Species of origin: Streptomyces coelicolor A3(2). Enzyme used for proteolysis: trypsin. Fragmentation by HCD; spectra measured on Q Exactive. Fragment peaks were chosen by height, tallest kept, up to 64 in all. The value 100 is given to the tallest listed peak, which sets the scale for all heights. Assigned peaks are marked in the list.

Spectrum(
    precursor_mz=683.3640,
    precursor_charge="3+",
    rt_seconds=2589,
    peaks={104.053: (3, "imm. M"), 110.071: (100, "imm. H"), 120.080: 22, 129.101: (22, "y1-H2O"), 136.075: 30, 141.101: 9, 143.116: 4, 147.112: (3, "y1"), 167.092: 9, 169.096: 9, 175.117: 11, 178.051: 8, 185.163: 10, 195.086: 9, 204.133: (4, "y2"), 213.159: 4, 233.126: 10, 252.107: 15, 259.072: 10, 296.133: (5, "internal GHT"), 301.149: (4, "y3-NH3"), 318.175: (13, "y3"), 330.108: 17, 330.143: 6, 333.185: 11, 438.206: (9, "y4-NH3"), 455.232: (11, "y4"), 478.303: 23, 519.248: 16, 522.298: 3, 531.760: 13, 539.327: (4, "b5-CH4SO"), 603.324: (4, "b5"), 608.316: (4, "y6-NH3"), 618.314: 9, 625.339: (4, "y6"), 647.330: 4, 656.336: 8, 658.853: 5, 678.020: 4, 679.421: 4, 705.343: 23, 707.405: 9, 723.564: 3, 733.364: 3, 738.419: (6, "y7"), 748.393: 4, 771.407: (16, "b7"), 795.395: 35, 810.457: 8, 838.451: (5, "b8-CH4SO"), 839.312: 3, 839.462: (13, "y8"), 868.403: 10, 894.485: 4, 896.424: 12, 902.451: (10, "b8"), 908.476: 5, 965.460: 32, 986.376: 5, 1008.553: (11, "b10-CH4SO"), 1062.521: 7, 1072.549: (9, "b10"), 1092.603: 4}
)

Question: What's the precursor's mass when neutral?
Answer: M = (m/z − 1.00728) × 3 = 2047.070 Da.

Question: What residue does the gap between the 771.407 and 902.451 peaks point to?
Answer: That is a gap of 131.044, so it matches methionine (M) (residue mass 131.040).

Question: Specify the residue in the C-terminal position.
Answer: It is lysine (K).

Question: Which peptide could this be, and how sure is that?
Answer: RSM(ox)IVPAMLGHTIAVHNGK
Estimated confidence: 98%